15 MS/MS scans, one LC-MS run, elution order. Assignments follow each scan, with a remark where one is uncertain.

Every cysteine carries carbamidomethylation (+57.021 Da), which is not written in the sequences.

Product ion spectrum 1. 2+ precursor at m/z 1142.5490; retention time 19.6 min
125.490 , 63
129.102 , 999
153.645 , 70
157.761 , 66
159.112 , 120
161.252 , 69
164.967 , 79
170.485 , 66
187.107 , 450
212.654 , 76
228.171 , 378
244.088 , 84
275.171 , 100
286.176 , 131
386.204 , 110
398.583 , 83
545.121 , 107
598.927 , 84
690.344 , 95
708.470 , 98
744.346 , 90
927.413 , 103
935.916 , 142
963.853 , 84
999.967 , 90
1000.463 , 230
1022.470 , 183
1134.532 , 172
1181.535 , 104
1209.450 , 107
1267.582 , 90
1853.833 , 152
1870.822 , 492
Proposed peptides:
* SVVKPSGTSSSSSASSSASAQQ[+0.9840]QK - 45%
* SVVKPSGTSSSSSASSSASAQ[+0.9840]QQK - 35%
Same sequence; the site is what is uncertain.
Precursor neutral mass: 2283.083 Da
Labelled peaks under the best match: 129.102 y1-H2O, 159.112 a2, 187.107 b2, 228.171 VK internal, 275.171 y2, 286.176 b3, 386.204 y3-H2O, 690.344 y6, 744.346 y7-NH3, 927.413 y20-NH3^2+, 935.916 y20^2+, 999.967 y21^2+, 1022.470 y10, 1267.582 y13, 1870.822 y20

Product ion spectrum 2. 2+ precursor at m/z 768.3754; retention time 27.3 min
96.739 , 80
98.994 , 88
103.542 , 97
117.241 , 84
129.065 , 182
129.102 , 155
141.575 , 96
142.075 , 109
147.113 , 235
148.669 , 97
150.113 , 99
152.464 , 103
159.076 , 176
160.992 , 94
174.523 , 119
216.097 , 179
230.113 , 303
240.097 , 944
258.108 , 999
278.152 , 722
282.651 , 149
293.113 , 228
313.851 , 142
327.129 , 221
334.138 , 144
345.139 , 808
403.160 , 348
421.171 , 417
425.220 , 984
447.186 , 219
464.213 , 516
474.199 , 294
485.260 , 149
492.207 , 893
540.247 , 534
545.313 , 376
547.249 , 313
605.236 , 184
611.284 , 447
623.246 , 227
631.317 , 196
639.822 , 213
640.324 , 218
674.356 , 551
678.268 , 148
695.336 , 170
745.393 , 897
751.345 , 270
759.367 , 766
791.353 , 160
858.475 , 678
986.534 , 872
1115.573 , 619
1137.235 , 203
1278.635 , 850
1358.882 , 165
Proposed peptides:
* [+42.0106]-SQYEQLAEQNRK - 85%
Elemental formula: C64H102N20O24
Error: -0.9 ppm
Intensity explained: 52%
Precursor neutral mass: 1534.736 Da
Labelled peaks: 129.102 y1-H2O, 147.113 y1, 230.113 a2, 240.097 b2-H2O, 258.108 b2, 293.113 YE internal, 403.160 b3-H2O, 421.171 b3, 485.260 y8-NH3^2+, 545.313 y4, 639.822 y10^2+, 640.324 y10^2+ M+1, 674.356 y5, 678.268 b5, 745.393 y6, 759.367 precursor-H2O^2+, 791.353 b6, 858.475 y7, 986.534 y8, 1115.573 y9, 1278.635 y10

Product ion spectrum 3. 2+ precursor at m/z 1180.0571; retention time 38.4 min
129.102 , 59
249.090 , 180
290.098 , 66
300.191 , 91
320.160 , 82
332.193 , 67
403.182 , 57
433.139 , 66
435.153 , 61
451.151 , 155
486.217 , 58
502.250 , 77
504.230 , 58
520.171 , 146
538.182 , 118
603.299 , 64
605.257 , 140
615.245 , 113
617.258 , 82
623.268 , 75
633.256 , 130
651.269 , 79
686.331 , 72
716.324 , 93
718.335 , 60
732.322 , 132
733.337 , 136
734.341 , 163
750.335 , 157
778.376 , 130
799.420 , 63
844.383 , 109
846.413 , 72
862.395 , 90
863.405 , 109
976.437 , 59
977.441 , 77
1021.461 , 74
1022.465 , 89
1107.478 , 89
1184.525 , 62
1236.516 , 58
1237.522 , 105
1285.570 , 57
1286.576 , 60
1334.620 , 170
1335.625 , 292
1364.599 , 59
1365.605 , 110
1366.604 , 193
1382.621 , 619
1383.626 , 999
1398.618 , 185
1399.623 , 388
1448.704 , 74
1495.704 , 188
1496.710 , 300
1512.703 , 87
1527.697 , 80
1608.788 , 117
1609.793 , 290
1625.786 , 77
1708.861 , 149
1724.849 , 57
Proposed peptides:
* M[+15.9949]TSDSIVIIPTYN[+0.9840]EKENMEK - 35%
Precursor neutral mass: 2358.100 Da
Labelled peaks: 129.102 y1-H2O, 249.090 b2, 290.098 SDS internal, 300.191 SIV internal, 403.182 SDSI internal, 433.139 b4-H2O, 451.151 b4, 520.171 b5-H2O, 538.182 b5, 633.256 b6-H2O, 651.269 b6, 732.322 b7-H2O, 734.341 PTYN[+0.9840]EK internal, 750.335 b7, 778.376 y6, 799.420 b8-CH4SO, 846.413 b15-H2O^2+, 863.405 b8, 1022.465 y8, 1286.576 y10, 1365.605 y11-H2O, 1366.604 y11-NH3, 1383.626 y11, 1496.710 y12, 1609.793 y13, 1708.861 y14

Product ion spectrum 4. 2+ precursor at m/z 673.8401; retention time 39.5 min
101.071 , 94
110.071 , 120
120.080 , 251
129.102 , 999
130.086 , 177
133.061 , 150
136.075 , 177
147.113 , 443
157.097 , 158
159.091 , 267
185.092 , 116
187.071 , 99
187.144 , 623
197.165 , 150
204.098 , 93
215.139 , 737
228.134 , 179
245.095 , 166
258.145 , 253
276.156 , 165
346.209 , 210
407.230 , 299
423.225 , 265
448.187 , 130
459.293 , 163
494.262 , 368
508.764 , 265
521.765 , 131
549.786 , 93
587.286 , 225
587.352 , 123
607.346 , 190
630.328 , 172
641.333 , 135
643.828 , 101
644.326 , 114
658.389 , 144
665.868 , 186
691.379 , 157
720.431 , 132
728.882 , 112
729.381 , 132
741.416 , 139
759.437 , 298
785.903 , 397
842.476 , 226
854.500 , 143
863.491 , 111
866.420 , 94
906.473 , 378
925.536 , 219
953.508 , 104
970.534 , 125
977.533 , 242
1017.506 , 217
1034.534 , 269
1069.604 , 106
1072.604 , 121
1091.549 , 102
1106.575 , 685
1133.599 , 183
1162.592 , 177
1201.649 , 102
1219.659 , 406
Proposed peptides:
* SPAN[-17.0265]GFVGNLPYK - 65%
Precursor neutral mass: 1345.666 Da
Labelled peaks: 120.080 imm F, 129.102 y1-H2O, 130.086 y1-NH3, 136.075 imm Y, 147.113 y1, 157.097 a2, 185.092 b2, 228.134 a3, 407.230 y3, 630.328 y12^2+, 691.379 y6, 1091.549 y10, 1162.592 y11

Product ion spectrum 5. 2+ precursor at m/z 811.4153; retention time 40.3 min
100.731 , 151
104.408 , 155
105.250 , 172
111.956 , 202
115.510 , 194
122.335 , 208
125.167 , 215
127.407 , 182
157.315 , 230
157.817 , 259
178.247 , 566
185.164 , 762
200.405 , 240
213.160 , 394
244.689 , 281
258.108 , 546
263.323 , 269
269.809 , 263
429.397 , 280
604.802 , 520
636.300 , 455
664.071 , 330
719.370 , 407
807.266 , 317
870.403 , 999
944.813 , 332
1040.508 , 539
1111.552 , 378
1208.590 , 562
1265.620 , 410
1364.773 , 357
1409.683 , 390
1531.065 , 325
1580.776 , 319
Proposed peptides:
* VIGSGPAGLSFAGDM[+15.9949]VK - 90%
Elemental formula: C71H116N18O23S
Error: -1.3 ppm
Intensity explained: 48%
Precursor neutral mass: 1620.816 Da
Labelled peaks: 185.164 a2, 213.160 b2, 604.802 y12^2+, 636.300 y6, 719.370 y7-CH4SO, 870.403 y8, 1040.508 y10, 1111.552 y11, 1208.590 y12, 1265.620 y13, 1409.683 y15

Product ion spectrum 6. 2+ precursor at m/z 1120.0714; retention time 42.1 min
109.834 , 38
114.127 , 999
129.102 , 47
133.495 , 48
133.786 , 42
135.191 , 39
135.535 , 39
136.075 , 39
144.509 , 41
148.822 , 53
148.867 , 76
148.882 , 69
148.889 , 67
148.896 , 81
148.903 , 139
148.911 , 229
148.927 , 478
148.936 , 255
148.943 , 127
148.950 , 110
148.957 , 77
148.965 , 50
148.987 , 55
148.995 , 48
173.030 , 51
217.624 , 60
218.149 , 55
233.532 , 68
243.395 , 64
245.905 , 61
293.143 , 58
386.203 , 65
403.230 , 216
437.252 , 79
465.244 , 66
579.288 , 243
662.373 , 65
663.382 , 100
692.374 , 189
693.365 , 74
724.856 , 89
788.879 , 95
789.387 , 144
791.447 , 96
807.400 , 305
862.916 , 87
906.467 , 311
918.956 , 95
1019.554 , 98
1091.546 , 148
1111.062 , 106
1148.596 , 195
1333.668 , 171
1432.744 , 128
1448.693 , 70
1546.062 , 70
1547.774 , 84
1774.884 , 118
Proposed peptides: unidentified
Precursor neutral mass: 2238.128 Da

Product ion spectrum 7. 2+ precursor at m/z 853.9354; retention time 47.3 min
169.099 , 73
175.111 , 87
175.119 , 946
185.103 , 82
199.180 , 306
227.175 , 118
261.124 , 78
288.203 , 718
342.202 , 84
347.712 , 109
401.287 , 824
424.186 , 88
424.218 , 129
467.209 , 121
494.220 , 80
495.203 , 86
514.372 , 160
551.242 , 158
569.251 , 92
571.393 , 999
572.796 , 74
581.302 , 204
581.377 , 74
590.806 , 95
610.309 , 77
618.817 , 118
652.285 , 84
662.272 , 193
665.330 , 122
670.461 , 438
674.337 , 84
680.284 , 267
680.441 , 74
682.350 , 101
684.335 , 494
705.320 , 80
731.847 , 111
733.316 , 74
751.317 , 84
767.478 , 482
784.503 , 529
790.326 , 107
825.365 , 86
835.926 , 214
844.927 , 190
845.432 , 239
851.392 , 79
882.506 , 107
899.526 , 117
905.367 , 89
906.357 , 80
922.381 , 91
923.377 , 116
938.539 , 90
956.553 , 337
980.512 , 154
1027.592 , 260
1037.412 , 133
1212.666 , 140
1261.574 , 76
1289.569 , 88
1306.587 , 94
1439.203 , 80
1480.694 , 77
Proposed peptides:
* LLDEGQAGDNVGLLLR plus an aluminium ion in place of three protons (+23.958 Da), site not determined - 90%
Precursor neutral mass: 1705.856 Da
Labelled peaks: 175.119 y1, 199.180 a2, 227.175 b2, 288.203 y2, 342.202 b3, 401.287 y3, 467.209 a4, 495.203 b4, 514.372 y4, 571.393 y5, 652.285 a6, 662.272 b6-H2O, 670.461 y6, 674.337 y13-H2O^2+, 680.284 b6, 731.847 y14-H2O^2+, 733.316 b7-H2O, 751.317 b7, 767.478 y7-NH3, 784.503 y7, 790.326 b8-H2O, 844.927 precursor-H2O^2+, 845.432 precursor-H2O^2+ M+1, 882.506 y8-NH3, 899.526 y8, 905.367 b9-H2O, 923.377 b9, 938.539 y9-H2O, 956.553 y9, 1027.592 y10, 1037.412 b10, 1212.666 y12, 1289.569 b13-NH3, 1306.587 b13, 1480.694 y14

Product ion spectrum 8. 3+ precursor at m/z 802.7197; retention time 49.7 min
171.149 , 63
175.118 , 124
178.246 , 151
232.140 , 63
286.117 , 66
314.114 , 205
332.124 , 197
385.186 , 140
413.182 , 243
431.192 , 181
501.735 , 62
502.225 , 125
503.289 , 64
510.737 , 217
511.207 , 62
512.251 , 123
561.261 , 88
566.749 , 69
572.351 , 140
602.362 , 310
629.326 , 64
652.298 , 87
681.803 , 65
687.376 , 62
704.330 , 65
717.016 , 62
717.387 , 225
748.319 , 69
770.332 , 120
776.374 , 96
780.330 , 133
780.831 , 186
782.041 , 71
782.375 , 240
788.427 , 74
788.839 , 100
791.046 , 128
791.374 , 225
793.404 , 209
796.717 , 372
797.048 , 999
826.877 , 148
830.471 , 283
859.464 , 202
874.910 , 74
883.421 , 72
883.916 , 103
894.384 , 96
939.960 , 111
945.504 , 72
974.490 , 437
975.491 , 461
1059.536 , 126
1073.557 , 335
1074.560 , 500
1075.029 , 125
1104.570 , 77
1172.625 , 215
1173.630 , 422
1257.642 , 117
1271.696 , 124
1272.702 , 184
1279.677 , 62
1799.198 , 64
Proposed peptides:
* QEGNVLLLDEPTNDIDVNTLR, carrying a calcium ion in place of two protons (+37.947 Da) at an undetermined site - 90%
Precursor neutral mass: 2405.137 Da
Labelled peaks: 175.118 y1, 503.289 y4, 511.207 b5-NH3, 602.362 y5, 629.326 y11^2+, 717.016 y19^3+, 717.387 y6, 770.332 y13^2+, 796.717 precursor-H2O^3+, 797.048 precursor-NH3^3+, 826.877 y14^2+, 830.471 y7, 874.910 y15-NH3^2+, 883.421 y15^2+, 883.916 y15^2+ M+1, 939.960 y16^2+, 945.504 y8, 1059.536 y9, 1075.029 y19^2+, 1257.642 y11

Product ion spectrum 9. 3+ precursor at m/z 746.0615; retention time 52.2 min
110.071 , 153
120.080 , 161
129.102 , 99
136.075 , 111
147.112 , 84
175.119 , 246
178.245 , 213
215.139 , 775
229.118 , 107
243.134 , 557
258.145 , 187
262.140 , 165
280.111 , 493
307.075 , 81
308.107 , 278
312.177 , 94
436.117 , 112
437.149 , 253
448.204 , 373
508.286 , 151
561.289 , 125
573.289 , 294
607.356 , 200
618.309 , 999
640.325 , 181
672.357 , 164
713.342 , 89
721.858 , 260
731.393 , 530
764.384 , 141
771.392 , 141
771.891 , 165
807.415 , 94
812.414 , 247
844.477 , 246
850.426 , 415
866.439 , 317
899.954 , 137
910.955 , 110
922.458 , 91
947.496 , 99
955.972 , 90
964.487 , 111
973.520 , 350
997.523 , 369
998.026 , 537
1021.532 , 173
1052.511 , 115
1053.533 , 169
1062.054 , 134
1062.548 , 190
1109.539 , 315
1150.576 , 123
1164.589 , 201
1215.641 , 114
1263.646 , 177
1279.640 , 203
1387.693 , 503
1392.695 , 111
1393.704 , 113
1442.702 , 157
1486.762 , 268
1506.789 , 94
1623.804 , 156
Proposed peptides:
* IETGVIHVGDE[+14.0157]VELLGLGEDK - 90%
Elemental formula: C98H162N24O35
Error: -0.3 ppm
Intensity explained: 56%
Precursor neutral mass: 2235.163 Da
Labelled peaks: 110.071 imm H, 129.102 y1-H2O, 147.112 y1, 215.139 a2, 229.118 VE internal, 243.134 b2, 258.145 TGV internal, 262.140 y2, 448.204 y4, 561.289 y5, 618.309 y6, 731.393 y7, 812.414 y15^2+, 844.477 y8, 973.520 y9, 997.523 y19^2+, 998.026 y19^2+ M+1, 1021.532 b10, 1053.533 y20-NH3^2+, 1062.054 y20^2+, 1062.548 y20^2+ M+1, 1164.589 b11, 1215.641 y11, 1263.646 b12, 1387.693 y13, 1392.695 b13, 1393.704 b13 M+1, 1486.762 y14

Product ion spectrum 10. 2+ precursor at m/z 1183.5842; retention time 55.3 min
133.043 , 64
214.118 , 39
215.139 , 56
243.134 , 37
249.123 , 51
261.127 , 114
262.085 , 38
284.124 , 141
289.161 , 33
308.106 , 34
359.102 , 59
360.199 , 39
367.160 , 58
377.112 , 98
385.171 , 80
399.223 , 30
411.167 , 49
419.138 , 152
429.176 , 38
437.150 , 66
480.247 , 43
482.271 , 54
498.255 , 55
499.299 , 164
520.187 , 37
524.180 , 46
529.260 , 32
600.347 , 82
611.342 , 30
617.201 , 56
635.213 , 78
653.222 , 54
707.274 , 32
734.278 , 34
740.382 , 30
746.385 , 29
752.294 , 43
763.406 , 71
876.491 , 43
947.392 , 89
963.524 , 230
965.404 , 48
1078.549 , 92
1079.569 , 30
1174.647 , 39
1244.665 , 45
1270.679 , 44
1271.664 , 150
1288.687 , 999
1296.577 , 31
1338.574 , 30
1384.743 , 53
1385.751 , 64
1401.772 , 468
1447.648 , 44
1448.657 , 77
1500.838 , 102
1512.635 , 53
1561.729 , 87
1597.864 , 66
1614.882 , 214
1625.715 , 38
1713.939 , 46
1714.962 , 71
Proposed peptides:
* EFCTDVNVLPIDSIYTPIRN - 99%
Elemental formula: C105H164N26O34S
Error: -3.6 ppm
Intensity explained: 73%
Precursor neutral mass: 2365.154 Da
Labelled peaks: 133.043 imm C(cam), 214.118 VN internal, 249.123 a2, 262.085 CT internal, 289.161 y2, 308.106 FC internal, 359.102 CTD-H2O internal, 377.112 CTD internal, 419.138 b3-H2O, 437.150 b3, 482.271 y4-NH3, 499.299 y4, 520.187 b4-H2O, 524.180 FCTD internal, 600.347 y5, 635.213 b5-H2O, 653.222 b5, 734.278 b6-H2O, 746.385 y6-NH3, 752.294 b6, 763.406 y6, 876.491 y7, 947.392 b8-H2O, 963.524 y8, 965.404 b8, 1078.549 y9, 1270.679 y11-H2O, 1271.664 y11-NH3, 1288.687 y11, 1384.743 y12-NH3, 1385.751 y12-NH3 M+1, 1401.772 y12, 1500.838 y13, 1597.864 y14-NH3, 1614.882 y14, 1713.939 y15

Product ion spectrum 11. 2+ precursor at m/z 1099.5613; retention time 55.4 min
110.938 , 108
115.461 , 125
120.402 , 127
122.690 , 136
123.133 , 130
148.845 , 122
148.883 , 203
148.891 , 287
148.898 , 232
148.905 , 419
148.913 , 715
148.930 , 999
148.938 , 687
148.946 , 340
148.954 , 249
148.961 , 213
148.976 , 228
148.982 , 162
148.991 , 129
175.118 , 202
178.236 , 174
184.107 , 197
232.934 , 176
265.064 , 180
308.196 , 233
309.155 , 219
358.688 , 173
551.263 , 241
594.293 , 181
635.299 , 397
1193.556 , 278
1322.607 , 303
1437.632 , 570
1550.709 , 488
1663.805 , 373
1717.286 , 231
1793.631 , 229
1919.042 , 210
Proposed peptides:
* NPPILILDEATSALDTESE[+14.0157]R - 20%
* NPPILILDEATSALDTE[+14.0157]SER - 20%
Same sequence; the site is what is uncertain.
Precursor neutral mass: 2197.108 Da
Labelled peaks under the best match: 175.118 y1, 184.107 a2, 308.196 PPI internal, 309.155 b3, 635.299 y5, 1193.556 y11, 1322.607 y12, 1437.632 y13, 1550.709 y14, 1663.805 y15

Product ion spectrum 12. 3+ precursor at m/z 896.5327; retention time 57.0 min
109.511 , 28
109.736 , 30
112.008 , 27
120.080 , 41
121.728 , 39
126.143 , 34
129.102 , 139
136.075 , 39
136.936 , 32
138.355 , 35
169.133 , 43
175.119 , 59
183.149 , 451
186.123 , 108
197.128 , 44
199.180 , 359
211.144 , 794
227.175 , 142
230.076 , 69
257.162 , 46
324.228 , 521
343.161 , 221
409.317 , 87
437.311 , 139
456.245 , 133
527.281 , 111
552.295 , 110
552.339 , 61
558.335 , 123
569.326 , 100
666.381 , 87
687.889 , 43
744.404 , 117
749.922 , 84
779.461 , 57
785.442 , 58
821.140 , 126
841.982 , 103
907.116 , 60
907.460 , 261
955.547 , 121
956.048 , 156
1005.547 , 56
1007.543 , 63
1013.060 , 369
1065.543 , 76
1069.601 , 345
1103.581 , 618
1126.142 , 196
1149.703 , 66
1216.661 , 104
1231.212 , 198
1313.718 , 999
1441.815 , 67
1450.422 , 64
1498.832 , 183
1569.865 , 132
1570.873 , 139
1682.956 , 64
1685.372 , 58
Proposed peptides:
* LIPLIIN[+0.9840]NILAGKPLPVYGEGLNVR - 80%
* LIPLIINN[+0.9840]ILAGKPLPVYGEGLNVR - 15%
Same sequence; the site is what is uncertain.
Precursor neutral mass: 2686.576 Da
Labelled peaks under the best match: 136.075 imm Y, 169.133 PV-CO internal, 175.119 y1, 183.149 IP-CO internal, 186.123 GK internal, 197.128 PV internal, 199.180 a2, 211.144 IP internal, 227.175 b2, 230.076 N[+0.9840]N internal, 257.162 y2-NH3, 324.228 b3, 343.161 IN[+0.9840]N internal, 409.317 a4, 437.311 b4, 456.245 IIN[+0.9840]N internal, 552.295 y10^2+, 552.339 PLIIN[+0.9840] internal, 558.335 y5, 666.381 PLIIN[+0.9840]N internal, 744.404 y7, 749.922 y14^2+, 785.442 y15^2+, 821.140 y23^3+, 841.982 y16^2+, 907.460 y8, 955.547 y18^2+, 956.048 y18^2+ M+1, 1013.060 y19^2+, 1069.601 y20^2+, 1103.581 y10, 1126.142 y21^2+, 1216.661 y11, 1231.212 y23^2+, 1313.718 y12, 1441.815 y13, 1498.832 y14, 1569.865 y15, 1570.873 y15 M+1, 1682.956 y16

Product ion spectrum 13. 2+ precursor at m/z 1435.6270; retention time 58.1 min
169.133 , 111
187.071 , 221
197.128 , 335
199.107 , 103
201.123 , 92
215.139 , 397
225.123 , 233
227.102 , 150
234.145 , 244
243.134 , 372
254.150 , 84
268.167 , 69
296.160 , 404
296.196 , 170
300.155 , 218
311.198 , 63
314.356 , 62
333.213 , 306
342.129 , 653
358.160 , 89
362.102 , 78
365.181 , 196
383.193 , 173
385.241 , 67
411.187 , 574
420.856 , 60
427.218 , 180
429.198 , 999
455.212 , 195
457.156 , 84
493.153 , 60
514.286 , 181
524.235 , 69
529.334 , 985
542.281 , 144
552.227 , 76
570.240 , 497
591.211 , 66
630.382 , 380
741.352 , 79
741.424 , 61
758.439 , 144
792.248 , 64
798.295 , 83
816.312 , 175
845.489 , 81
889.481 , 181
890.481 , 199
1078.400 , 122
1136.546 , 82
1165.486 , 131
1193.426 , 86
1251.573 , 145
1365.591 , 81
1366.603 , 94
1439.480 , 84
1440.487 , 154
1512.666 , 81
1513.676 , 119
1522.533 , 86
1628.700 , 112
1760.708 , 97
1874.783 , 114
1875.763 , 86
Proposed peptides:
* EIADIPEDIDMDFDDMDMQTPVVSK at M+1 - 90%
Elemental formula: C121H189N27O47S3
Intensity explained: 74%
Precursor neutral mass: 2869.239 Da (M+1 peak)
Labelled peaks: 169.133 PV-CO internal, 187.071 AD internal, 197.128 PV internal, 199.107 TP internal, 215.139 a2, 225.123 b2-H2O, 227.102 PE internal, 234.145 y2, 243.134 b2, 296.160 b3-H2O, 296.196 PVV internal, 300.155 IAD internal, 333.213 y3, 342.129 PED internal, 358.160 EDI internal, 362.102 DMD internal, 411.187 b4-H2O, 429.198 b4, 455.212 DIPE internal, 493.153 DFDD internal, 514.286 a5, 529.334 y5, 542.281 b5, 570.240 PEDID internal, 630.382 y6, 758.439 y7, 889.481 y8, 890.481 y8 M+1, 1365.591 y12, 1366.603 y12 M+1, 1512.666 y13, 1513.676 y13 M+1

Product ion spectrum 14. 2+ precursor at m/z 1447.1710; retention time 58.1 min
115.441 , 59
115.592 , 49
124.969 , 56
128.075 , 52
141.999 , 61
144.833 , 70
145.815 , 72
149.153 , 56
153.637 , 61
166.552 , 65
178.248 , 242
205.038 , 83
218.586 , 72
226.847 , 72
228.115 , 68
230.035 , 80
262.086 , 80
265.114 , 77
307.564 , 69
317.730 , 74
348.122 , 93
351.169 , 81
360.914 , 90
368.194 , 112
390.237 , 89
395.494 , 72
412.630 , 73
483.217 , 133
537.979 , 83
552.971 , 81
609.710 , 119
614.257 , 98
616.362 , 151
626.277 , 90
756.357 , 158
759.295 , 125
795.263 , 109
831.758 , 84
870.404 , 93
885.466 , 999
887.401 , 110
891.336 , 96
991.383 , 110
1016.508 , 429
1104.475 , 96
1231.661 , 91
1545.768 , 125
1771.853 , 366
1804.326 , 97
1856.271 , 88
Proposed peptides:
* TMDCTGEITLPEGIEMVMPGDNVE[+14.0157]IK - 35%
Precursor neutral mass: 2892.327 Da
Labelled peaks: 262.086 CT internal, 348.122 b3, 483.217 PGDNV internal, 616.362 y5, 626.277 PGDNVE[+14.0157] internal, 795.263 b7, 885.466 y8, 991.383 b9-H2O, 1016.508 y9, 1104.475 b10-H2O, 1545.768 y14, 1771.853 y16

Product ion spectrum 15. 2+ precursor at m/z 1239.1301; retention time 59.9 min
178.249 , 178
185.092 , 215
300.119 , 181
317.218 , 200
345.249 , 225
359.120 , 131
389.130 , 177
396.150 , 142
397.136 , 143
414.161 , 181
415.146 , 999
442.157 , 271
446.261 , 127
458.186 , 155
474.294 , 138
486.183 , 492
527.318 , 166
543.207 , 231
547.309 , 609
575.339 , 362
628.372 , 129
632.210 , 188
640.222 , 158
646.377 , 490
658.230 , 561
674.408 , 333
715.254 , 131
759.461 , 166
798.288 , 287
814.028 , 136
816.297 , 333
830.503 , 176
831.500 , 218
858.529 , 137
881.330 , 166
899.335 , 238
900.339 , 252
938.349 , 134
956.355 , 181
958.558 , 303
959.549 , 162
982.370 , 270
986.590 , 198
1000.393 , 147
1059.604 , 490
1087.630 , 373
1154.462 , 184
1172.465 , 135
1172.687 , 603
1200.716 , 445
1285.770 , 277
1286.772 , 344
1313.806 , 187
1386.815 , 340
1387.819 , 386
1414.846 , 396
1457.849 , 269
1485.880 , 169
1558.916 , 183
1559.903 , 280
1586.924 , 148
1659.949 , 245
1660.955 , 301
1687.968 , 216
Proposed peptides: unidentified
Precursor neutral mass: 2476.246 Da

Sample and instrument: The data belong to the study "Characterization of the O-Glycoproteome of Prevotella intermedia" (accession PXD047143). The sample is from Prevotella intermedia ATCC 25611 = DSM 20706. The sample: strain: ATCC 25611. The peptides result from digestion with trypsin. Data acquired on Orbitrap Fusion Lumos.